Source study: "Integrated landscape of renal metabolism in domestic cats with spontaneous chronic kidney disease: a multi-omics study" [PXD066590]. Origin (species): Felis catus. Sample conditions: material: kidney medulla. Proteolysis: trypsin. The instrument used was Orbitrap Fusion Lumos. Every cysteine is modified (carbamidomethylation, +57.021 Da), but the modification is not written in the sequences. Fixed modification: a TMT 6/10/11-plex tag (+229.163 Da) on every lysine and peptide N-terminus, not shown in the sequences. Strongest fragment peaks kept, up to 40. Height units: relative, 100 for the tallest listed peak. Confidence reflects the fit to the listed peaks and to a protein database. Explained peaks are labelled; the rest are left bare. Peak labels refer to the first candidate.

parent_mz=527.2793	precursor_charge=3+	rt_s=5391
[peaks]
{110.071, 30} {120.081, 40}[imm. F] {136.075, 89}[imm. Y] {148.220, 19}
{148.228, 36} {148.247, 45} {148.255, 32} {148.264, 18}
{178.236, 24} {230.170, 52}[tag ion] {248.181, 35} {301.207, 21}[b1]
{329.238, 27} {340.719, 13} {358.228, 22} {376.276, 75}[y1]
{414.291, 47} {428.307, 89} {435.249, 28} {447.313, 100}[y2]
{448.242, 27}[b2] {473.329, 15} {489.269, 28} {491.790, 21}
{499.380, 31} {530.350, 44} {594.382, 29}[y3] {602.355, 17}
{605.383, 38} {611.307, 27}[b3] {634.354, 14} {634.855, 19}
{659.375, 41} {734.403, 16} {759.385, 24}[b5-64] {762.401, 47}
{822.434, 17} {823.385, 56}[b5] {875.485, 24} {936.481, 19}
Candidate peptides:
1. AM(+15.99)YPDYFAK 0.99
Mods: oxidation on M2 | Monoisotopic mass: 1578.8158 Da | Explained intensity: 39% | Source protein: NADH dehydrogenase [ubiquinone] 1 beta subcomplex subunit 9 (NDUFB9, A0ABI7YNV7) | Location: 113-121 | Observed mass: 1578.816 Da | Order not shown by the fragments: P4-D5